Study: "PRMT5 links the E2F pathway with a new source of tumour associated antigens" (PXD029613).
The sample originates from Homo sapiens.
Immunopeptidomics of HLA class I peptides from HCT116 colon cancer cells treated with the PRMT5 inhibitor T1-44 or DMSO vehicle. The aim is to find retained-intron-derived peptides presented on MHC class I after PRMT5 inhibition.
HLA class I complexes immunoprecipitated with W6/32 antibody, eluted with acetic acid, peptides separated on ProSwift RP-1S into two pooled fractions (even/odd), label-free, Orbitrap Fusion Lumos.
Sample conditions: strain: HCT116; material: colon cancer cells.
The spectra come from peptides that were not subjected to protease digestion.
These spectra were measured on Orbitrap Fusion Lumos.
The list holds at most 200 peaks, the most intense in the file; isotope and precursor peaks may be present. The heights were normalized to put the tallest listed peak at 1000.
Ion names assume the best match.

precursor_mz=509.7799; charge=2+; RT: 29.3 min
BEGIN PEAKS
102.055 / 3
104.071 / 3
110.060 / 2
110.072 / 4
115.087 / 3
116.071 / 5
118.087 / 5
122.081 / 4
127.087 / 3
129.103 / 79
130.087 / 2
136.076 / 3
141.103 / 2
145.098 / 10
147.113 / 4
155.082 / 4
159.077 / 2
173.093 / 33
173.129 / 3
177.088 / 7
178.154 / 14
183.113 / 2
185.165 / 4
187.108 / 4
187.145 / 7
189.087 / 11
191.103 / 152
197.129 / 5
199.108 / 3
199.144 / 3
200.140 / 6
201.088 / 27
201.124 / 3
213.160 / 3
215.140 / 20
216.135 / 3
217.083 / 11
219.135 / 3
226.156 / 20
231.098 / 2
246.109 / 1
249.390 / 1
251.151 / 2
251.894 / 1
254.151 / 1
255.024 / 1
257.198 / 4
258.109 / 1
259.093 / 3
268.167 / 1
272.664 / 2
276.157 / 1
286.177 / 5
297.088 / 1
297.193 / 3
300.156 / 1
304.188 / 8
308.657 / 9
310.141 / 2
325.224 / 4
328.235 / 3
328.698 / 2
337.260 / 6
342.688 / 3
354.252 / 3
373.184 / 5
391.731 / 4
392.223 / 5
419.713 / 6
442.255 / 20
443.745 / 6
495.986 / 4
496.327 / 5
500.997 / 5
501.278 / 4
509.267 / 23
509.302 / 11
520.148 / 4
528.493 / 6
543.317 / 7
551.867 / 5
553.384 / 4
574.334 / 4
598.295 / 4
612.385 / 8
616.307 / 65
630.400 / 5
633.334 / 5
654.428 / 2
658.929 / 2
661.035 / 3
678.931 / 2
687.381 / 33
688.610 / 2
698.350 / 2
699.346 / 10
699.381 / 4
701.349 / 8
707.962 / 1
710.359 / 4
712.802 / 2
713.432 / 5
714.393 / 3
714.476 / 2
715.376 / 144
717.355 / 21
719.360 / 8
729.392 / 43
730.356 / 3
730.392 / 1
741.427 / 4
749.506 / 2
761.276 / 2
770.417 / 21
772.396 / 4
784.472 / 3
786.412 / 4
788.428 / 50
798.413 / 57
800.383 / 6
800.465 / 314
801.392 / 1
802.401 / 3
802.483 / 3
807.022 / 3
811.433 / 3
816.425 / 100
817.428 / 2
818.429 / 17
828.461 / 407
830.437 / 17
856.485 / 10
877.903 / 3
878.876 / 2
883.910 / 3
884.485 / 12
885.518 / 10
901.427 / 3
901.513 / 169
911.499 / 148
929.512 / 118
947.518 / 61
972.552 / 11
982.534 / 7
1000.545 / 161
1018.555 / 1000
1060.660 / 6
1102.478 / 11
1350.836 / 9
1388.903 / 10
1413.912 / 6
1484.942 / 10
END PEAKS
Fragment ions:
  191.103 y2+
  304.188 y3+
  802.483 y7+
  217.083 b2+
  373.184 b3+
  501.278 b4+
  616.307 b5+
  308.657 b5++
  715.376 b6+
  828.461 b7+
  929.512 b8+
  173.093 y2-H2O+
  286.177 y3-H2O+
  784.472 y7-H2O+
  598.295 b5-H2O+
  698.350 b6-NH3+
  811.433 b7-NH3+
  911.499 b8-H2O+
  189.087 a2+
  687.381 a6+
  800.465 a7+
  901.513 a8+
  1018.555 precursor+
  102.055 immonium E
Peptide call: SERKDVLTA, 0.99
PTMs: none | Chemical formula: C42H75N13O16 | Precursor error: -0.2 ppm | Backbone bonds with an ion: 7 of 8 | Protein: SUN domain-containing protein 1 (SUN1, O94901) | Residues: 192-200 | Species: Homo sapiens | Measured neutral mass: 1017.545 Da | Residues the ladder does not order: S1-E2